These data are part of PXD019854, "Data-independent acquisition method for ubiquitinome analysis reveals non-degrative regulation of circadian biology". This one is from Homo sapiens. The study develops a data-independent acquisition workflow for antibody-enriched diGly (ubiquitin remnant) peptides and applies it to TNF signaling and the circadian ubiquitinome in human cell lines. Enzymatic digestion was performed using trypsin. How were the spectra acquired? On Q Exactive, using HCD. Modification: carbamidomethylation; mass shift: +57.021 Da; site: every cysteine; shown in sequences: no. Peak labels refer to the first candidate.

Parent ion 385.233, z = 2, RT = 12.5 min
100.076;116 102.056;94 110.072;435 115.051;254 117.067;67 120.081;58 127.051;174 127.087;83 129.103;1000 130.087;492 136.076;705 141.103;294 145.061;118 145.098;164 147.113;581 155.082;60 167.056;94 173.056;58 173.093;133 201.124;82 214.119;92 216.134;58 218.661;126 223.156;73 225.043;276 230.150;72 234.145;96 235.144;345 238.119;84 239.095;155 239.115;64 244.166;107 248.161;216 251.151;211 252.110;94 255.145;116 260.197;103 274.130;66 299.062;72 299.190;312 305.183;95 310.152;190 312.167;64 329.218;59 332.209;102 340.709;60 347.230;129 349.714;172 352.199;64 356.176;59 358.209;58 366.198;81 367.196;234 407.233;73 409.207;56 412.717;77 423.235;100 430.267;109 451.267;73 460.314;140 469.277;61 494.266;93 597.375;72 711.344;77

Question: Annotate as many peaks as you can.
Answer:
m/z 147.11: y1
m/z 248.16: y2
m/z 347.23: y3
m/z 460.31: y4
m/z 597.38: y5
m/z 299.19: y5(2+)
m/z 349.71: y6(2+)
m/z 173.09: b2
m/z 310.15: b3
m/z 423.24: b4
m/z 129.10: y1-H2O
m/z 130.09: y1-NH3
m/z 230.15: y2-H2O
m/z 329.22: y3-H2O
m/z 340.71: y6-H2O(2+)
m/z 155.08: b2-H2O
m/z 145.10: a2
m/z 352.20: internal-THL
m/z 451.27: internal-THLV
m/z 110.07: imm H

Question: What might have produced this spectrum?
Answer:
  ATHLVTK | near certain, 99%

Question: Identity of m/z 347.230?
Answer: m/z 347.230, ion y3, the last 3 residues (VTK), charge 1+.

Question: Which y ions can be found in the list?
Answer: y1, y2, y3, y4, y5 and y6.

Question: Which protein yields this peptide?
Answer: Serine/threonine-protein kinase SIK3 (SIK3, Q9Y2K2), residues 83 to 89.

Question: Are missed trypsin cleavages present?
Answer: No, none.